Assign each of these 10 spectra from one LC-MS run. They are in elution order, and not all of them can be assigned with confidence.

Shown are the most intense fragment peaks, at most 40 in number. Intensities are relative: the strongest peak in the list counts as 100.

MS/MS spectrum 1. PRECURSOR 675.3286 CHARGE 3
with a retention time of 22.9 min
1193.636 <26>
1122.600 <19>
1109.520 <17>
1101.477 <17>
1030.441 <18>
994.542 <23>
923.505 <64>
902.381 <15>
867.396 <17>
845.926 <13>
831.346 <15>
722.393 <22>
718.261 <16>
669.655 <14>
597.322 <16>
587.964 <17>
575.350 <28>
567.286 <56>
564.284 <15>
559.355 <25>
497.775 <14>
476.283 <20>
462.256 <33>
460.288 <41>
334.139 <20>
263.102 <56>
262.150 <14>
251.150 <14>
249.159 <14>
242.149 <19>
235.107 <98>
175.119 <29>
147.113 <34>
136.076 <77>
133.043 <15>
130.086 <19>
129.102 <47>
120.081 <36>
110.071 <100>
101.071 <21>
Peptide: DFASC(+57.02)HLAQAP(+15.99)NHVVVSR (uncertain, 40%); DFASC(+57.02)HLAQAPNH(+15.99)VVVSR (outside chance, 35%); something unlisted (outside chance, 25%)
These differ only in where the modification sits.
Measured neutral mass: 2022.964 Da
Interpreted peaks for the first candidate:
ion	m/z
immonium Q	101.071
immonium H	110.071
immonium F	120.081
immonium C(cam)	133.043
y1	175.119
a2	235.107
int. HL	251.150
y2	262.150
b2	263.102
b3	334.139
y4	460.288
y8++	462.256
y9++	497.775
y5	559.355
y15+++	564.284
y16+++	587.964
y11++	597.322
parent-NH3+++	669.655
b6	718.261
y13++	722.393
b7	831.346
y15++	845.926
b8	902.381
y8	923.505
y9	994.542
b9	1030.441
b10	1101.477
y10	1122.600
y11	1193.636

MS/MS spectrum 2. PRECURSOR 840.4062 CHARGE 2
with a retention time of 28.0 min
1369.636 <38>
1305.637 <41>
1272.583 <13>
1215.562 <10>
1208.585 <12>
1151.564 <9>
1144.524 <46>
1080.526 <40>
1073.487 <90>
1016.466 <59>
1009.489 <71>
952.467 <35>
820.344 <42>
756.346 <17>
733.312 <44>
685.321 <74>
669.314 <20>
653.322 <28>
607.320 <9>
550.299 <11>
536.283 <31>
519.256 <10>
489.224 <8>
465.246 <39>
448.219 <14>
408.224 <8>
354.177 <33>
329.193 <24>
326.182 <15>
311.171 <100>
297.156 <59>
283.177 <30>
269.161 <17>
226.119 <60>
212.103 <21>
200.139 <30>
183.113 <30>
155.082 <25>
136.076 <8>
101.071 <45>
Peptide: (+26.02)-VGQPGAAGPVSPM(+15.99)C(+57.02)PGR (favoured, 75%); (+26.02)-VGQPGAAGPVSP(+15.99)MC(+57.02)PGR (outside chance, 10%); something unlisted (outside chance, 15%)
These differ only in where the modification sits.
Species: Mus musculus
Measured neutral mass: 1678.798 Da
Interpreted peaks for the first candidate:
ion	m/z
immonium Q	101.071
int. PG	155.082
b2	183.113
int. QP	226.119
a3	283.177
int. PGAA	297.156
b3	311.171
y3	329.193
int. QPGA	354.177
b4	408.224
b5-NH3	448.219
b5	465.246
y4	489.224
b6-NH3	519.256
b6	536.283
b7	607.320
y14-CH4SO++	653.322
y6-CH4SO	669.314
y14++	685.321
y6	733.312
y7-CH4SO	756.346
y7	820.344
y9-CH4SO	952.467
y10-CH4SO	1009.489
y9	1016.466
y10	1073.487
y11-CH4SO	1080.526
y11	1144.524
y12-CH4SO	1151.564
y13-CH4SO	1208.585
y12	1215.562
y13	1272.583
y14-CH4SO	1305.637
y14	1369.636

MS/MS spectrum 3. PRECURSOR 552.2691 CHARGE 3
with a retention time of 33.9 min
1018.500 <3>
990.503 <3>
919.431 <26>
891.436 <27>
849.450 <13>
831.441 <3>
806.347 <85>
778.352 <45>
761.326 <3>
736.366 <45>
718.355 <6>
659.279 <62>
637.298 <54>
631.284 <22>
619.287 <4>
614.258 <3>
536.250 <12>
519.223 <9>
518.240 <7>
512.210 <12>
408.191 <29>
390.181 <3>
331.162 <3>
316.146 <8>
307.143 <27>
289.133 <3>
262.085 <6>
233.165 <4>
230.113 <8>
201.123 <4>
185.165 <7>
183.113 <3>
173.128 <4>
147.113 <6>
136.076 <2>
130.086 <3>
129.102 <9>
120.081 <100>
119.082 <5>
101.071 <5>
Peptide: REN(-17.03)EFFIVTQTC(+57.02)K (favoured, 70%); something unlisted (outside chance, 30%)
Measured neutral mass: 1653.785 Da
Interpreted peaks:
ion	m/z
immonium Q	101.071
immonium F	120.081
y1-H2O	129.102
y1-NH3	130.086
y1	147.113
int. VT-CO	173.128
int. VT-H2O	183.113
int. VT	201.123
int. TQ	230.113
int. TC(+57.02)	262.085
y2-H2O	289.133
y2	307.143
int. TQT	331.162
y3-H2O	390.181
y3	408.191
b4	512.210
y4-H2O	518.240
y4-NH3	519.223
y4	536.250
y5-H2O	619.287
a5	631.284
y5	637.298
b5	659.279
y6-H2O	718.355
y6	736.366
a6	778.352
b6	806.347
y7-H2O	831.441
y7	849.450
a7	891.436
b7	919.431
a8	990.503
b8	1018.500

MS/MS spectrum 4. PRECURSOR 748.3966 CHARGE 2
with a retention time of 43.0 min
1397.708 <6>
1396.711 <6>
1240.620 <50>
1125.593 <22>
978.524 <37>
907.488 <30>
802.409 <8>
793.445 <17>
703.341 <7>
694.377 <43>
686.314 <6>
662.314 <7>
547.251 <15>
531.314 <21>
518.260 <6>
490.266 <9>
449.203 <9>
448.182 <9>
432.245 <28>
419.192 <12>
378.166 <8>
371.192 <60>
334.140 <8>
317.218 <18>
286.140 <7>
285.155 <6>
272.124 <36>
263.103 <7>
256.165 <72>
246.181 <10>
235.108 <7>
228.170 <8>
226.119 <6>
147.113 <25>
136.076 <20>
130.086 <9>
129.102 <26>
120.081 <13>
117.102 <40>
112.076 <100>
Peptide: VK(+27.99)DFANVYVDAVK (favoured, 80%); (+27.99)-VKDFANVYVDAVK (outside chance, 5%)
These differ only in where the modification sits.
Species: Mus musculus
Measured neutral mass: 1494.779 Da
Interpreted peaks for the first candidate:
ion	m/z
immonium F	120.081
y1-H2O	129.102
y1-NH3	130.086
immonium Y	136.076
y1	147.113
a2	228.170
int. DF-CO	235.108
y2	246.181
b2	256.165
int. DF	263.103
int. K(+27.99)D	272.124
int. ANV	285.155
int. VDA	286.140
y3	317.218
int. DFA	334.140
b3	371.192
int. YVD	378.166
int. K(+27.99)DF	419.192
y4	432.245
int. DFAN	448.182
int. YVDA	449.203
a4	490.266
b4	518.260
y5	531.314
b6-NH3	686.314
y6	694.377
b6	703.341
y7	793.445
b7	802.409
y8	907.488
y9	978.524
y10	1125.593
y11	1240.620
y12	1396.711
y12 M+1	1397.708

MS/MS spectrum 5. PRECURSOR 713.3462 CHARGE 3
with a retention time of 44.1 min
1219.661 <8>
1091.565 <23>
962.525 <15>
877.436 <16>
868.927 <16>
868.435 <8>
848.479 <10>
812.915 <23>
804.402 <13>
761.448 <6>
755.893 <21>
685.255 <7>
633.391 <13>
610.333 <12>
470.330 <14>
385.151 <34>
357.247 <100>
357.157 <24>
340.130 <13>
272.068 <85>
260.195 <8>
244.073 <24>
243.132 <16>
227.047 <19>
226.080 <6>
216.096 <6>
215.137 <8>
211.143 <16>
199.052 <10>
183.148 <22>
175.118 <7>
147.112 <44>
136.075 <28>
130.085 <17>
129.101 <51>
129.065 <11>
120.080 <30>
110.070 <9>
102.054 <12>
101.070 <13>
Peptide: C(+57.02)Q(-17.03)LENGSFKENSQYLPIK (favoured, 75%); something unlisted (outside chance, 25%)
Measured neutral mass: 2137.017 Da
Interpreted peaks:
ion	m/z
immonium Q	101.070
immonium E	102.054
immonium F	120.080
y1-H2O	129.101
y1-NH3	130.085
immonium Y	136.075
y1	147.112
int. LP-CO	183.148
int. LP	211.143
int. LE-CO	215.137
int. SQ	216.096
int. LE	243.132
a2	244.073
y2	260.195
b2	272.068
a3	357.157
y3	357.247
b3	385.151
y4	470.330
y10++	610.333
y5	633.391
b6	685.255
y13++	755.893
y6	761.448
y14-NH3++	804.402
y14++	812.915
y7	848.479
y15-H2O++	868.435
y15-NH3++	868.927
y15++	877.436
y8	962.525
y9	1091.565
y10	1219.661

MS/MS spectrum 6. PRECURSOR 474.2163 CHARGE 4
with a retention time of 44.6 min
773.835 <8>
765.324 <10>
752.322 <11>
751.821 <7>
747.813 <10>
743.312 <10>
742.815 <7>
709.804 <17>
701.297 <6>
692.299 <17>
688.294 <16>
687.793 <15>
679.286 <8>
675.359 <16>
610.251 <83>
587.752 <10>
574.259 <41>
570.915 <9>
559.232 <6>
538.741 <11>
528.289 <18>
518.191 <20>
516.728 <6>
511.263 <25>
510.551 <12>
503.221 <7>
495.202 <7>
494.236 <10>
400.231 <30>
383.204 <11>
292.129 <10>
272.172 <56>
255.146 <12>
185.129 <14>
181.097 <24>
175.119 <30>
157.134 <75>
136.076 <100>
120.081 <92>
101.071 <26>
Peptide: ALYQAEAFTADFQQPR with a calcium ion in place of two protons (+37.947 Da) (unlocalised) (probable, 90%)
Species: Mus musculus
Measured neutral mass: 1892.836 Da
Interpreted peaks:
ion	m/z
immonium Q	101.071
immonium F	120.081
immonium Y	136.076
a2	157.134
y1	175.119
b2	185.129
y2-NH3	255.146
y2	272.172
int. YQ	292.129
y3-NH3	383.204
y3	400.231
y4-NH3	511.263
y4	528.289
y5	675.359
y12-NH3++	701.297
y12++	709.804
y13-NH3++	765.324
y13++	773.835

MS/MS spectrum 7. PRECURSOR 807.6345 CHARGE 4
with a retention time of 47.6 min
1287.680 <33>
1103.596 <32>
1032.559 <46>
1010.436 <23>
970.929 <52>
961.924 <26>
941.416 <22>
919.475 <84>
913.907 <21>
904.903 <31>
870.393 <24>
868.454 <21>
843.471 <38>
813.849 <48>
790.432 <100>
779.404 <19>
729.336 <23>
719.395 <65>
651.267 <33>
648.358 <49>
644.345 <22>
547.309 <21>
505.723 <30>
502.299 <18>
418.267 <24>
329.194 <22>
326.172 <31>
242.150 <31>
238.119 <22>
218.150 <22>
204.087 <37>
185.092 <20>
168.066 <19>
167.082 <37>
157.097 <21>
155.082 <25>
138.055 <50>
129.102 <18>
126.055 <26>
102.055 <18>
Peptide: KTHTTC(+57.02)PDC(+57.02)P(+15.99)SPIDLSNPSALEAATESLAK (uncertain, 55%); KTHTTC(+57.02)P(+15.99)DC(+57.02)PSPIDLSNPSALEAATESLAK (outside chance, 10%); KTHTTC(+57.02)PDC(+57.02)PSP(+15.99)IDLSNPSALEAATESLAK (outside chance, 5%); something unlisted (outside chance, 30%)
These differ only in where the modification sits.
Measured neutral mass: 3226.509 Da
Interpreted peaks for the first candidate:
ion	m/z
immonium E	102.055
y1-H2O	129.102
int. SP-CO	157.097
int. SP-H2O	167.082
int. SP	185.092
y2	218.150
int. PID	326.172
y4	418.267
y5	547.309
y13++	644.345
y6	648.358
b11++	651.267
y7	719.395
b6	729.336
y8	790.432
b14++	813.849
b15++	870.393
b16-H2O++	904.903
b16++	913.907
y9	919.475
b8	941.416
b17-H2O++	961.924
b17++	970.929
y10	1032.559
y11	1103.596
y13	1287.680

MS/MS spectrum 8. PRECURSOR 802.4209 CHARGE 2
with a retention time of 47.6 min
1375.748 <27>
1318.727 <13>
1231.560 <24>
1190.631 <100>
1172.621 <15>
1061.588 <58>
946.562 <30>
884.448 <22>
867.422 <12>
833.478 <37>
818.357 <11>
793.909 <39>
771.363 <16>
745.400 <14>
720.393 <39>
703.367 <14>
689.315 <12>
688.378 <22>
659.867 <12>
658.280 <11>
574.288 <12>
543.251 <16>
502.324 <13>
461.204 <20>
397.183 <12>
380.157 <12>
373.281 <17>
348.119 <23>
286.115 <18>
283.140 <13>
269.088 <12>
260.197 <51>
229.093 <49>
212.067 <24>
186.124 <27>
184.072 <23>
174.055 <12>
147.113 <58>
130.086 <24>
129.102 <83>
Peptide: NNGKEDLIW(+31.99)EILK (probable, 90%)
Calculated mass: 1602.8253 Da
Cleavages seen: 12 of 12
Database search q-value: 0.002
Species: Mus musculus
Measured neutral mass: 1602.827 Da
Interpreted peaks:
ion	m/z
y1-H2O	129.102
y1-NH3	130.086
y1	147.113
int. GK	186.124
b2-NH3	212.067
b2	229.093
y2	260.197
b3-NH3	269.088
b3	286.115
int. W(+31.99)E	348.119
y3	373.281
b4-NH3	397.183
int. IW(+31.99)E	461.204
y4	502.324
b5	543.251
int. LIW(+31.99)E	574.288
b6	658.280
y10++	659.867
y11++	688.378
y5-NH3	703.367
y5	720.393
y12++	745.400
b7	771.363
parent-NH3++	793.909
y6	833.478
b8-NH3	867.422
b8	884.448
y7	946.562
y8	1061.588
y9-H2O	1172.621
y9	1190.631
b10	1231.560
y10	1318.727
y11	1375.748

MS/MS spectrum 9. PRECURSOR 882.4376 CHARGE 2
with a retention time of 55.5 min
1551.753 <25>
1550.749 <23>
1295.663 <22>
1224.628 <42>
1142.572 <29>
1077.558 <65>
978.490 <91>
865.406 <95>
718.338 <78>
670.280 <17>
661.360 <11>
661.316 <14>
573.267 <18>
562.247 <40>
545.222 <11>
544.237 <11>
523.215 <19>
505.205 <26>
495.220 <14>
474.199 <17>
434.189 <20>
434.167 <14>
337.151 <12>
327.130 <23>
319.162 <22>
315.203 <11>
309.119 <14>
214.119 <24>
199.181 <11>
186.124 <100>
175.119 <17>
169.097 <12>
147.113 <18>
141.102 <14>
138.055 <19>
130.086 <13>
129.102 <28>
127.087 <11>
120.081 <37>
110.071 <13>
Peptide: NVD(-18.01)GTAFVIFGVQDGDK (uncertain, 50%); NVDGT(-18.01)AFVIFGVQDGDK (outside chance, 35%)
These differ only in where the modification sits.
Species: Mus musculus
Measured neutral mass: 1762.861 Da
Interpreted peaks for the first candidate:
ion	m/z
immonium F	120.081
y1-H2O	129.102
y1-NH3	130.086
y1	147.113
a2	186.124
b2	214.119
y3	319.162
int. D(-18.01)GTA	327.130
y4	434.189
b6-NH3	523.215
y5-H2O	544.237
y5-NH3	545.222
y5	562.247
y6	661.316
b7-NH3	670.280
y7	718.338
y8	865.406
y9	978.490
y10	1077.558
y11	1224.628
y12	1295.663
y15	1550.749
y15 M+1	1551.753

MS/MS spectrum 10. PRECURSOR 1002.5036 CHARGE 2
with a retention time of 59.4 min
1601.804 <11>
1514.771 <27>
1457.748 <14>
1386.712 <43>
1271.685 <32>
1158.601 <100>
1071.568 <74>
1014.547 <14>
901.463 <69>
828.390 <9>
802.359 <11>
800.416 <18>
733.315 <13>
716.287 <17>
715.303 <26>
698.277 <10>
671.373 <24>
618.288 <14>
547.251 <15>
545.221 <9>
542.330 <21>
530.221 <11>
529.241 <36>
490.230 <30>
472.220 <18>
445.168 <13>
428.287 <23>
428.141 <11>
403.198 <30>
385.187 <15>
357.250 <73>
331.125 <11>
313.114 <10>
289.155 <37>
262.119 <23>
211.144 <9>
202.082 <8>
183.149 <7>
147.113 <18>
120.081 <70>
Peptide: (+27.99)-IFNSGADLSGITEENAPLK (uncertain, 40%); something unlisted (uncertain, 60%)
Measured neutral mass: 2002.993 Da
Interpreted peaks:
ion	m/z
immonium F	120.081
y1	147.113
int. PL-CO	183.149
int. NS	202.082
int. PL	211.144
int. FN	262.119
b2	289.155
int. SGAD	331.125
y3	357.250
b3-H2O	385.187
b3	403.198
y4	428.287
b4-H2O	472.220
b4	490.230
b5-H2O	529.241
b5-NH3	530.221
y5	542.330
b5	547.251
b6	618.288
y6	671.373
b7-H2O	715.303
b7-NH3	716.287
b7	733.315
y7	800.416
b8-H2O	828.390
y8	901.463
y9	1014.547
y10	1071.568
y11	1158.601
y12	1271.685
y13	1386.712
y14	1457.748
y15	1514.771
y16	1601.804

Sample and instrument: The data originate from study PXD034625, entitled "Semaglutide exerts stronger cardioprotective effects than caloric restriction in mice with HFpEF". Taxon: Mus musculus. Sample details: material: blood plasma. Cleaved with trypsin. Note that fragmentation was by HCD.